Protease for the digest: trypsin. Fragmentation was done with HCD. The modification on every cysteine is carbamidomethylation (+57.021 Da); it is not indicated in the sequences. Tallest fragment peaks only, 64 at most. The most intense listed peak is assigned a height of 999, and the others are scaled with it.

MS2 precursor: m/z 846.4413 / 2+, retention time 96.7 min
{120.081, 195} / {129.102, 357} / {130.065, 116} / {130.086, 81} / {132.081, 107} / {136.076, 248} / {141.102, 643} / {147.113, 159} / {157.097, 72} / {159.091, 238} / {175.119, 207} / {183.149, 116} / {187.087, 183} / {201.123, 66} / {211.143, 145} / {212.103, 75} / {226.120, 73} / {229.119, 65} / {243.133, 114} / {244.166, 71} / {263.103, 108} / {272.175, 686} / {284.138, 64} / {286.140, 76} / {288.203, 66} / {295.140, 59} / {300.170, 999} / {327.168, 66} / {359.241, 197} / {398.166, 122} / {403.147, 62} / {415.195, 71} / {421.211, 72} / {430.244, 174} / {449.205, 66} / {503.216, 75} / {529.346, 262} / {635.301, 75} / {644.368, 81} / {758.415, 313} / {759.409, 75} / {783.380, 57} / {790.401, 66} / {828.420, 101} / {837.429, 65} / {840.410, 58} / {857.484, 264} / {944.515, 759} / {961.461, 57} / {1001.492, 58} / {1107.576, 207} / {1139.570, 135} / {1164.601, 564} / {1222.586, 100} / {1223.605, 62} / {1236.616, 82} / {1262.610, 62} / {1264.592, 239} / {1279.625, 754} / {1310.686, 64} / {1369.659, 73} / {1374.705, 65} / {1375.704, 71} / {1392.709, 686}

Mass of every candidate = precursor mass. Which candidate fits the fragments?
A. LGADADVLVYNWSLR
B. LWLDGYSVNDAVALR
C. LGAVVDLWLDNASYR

Candidate B: LWLDGYSVNDAVALR.

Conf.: 99%
Assigned peaks: 300.170 (b2+), 944.515 (y9+), 1279.625 (y12+), 272.175 (a2+), 1392.709 (y13+), 1164.601 (y11+), 758.415 (y7+), 857.484 (y8+), 529.346 (y5+), 136.076 (imm. Y), 159.091 (imm. W), 175.119 (y1+), 1107.576 (y10+), 359.241 (y3+), 644.368 (y6+), 286.140 (internal LDG), 1375.704 (y13-H2O+ 13C), 415.195 (internal WLD), 288.203 (y2+), 449.205 (internal LDGY), 201.123 (internal LD-CO), 1374.705 (y13-H2O+), 229.119 (internal LD), 837.429 (precursor-H2O++), 1262.610 (y12-NH3+)